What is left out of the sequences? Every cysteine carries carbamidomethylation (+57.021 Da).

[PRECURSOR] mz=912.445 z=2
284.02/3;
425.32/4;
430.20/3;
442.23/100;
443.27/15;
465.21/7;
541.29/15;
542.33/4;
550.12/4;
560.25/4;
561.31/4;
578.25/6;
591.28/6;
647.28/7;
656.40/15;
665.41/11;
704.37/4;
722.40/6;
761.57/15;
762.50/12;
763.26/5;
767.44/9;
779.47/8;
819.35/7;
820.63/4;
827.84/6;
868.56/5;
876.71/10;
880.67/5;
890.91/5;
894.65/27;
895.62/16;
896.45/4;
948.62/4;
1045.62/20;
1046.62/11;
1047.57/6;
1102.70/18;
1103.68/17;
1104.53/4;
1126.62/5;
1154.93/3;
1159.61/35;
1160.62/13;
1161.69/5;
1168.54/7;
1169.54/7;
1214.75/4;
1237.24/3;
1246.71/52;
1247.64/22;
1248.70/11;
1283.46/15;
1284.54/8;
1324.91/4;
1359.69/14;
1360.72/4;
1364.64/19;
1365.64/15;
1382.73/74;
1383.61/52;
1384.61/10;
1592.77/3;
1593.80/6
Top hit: DSVYLSGGPEYDVPLGR
Confidence: confident, 99%
Mods: none; Share of listed intensity explained: 74%; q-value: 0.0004; Precursor neutral mass: 1822.875 Da; Residues whose order the peaks leave open: D1-Y4, P14-L15, G16-R17
Interpreted peaks: 442.23 y4, 1382.73 b13, 1246.71 y12, 1383.61 b13 M+1, 1159.61 y11, 1247.64 y12 M+1, 1045.62 y9, 1364.64 b13-H2O, 1102.70 y10, 1365.64 b13-H2O M+1, 541.29 y5, 656.40 y6, 443.27 y4 M+1, 1283.46 b12, 1359.69 y13, 1160.62 y11 M+1, 1046.62 y9 M+1, 665.41 b6, 876.71 b9, 1284.54 b12 M+1, 779.47 b8, 647.28 b6-H2O, 465.21 b4, 1168.54 b11, 819.35 y7, 578.25 b5, 722.40 b7, 542.33 y5 M+1, 1360.72 y13 M+1, 948.62 y8, 704.37 b7-H2O, 425.32 y4-NH3, 560.25 b5-H2O, 284.02 b3-H2O, 1592.77 b15

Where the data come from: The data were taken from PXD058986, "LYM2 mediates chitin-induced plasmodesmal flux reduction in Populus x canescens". Sample source (organism): Populus tremula x Populus alba. Sample details: strain: INRA 717-1B4; material: leaf; extract: chitin bead affinity pull-down, SDS-PAGE gel slice in-gel tryptic digest. The digesting enzyme was trypsin. MS/MS acquired on LTQ Orbitrap Velos. Fragments were measured at unit resolution, so match them within 0.5 m/z.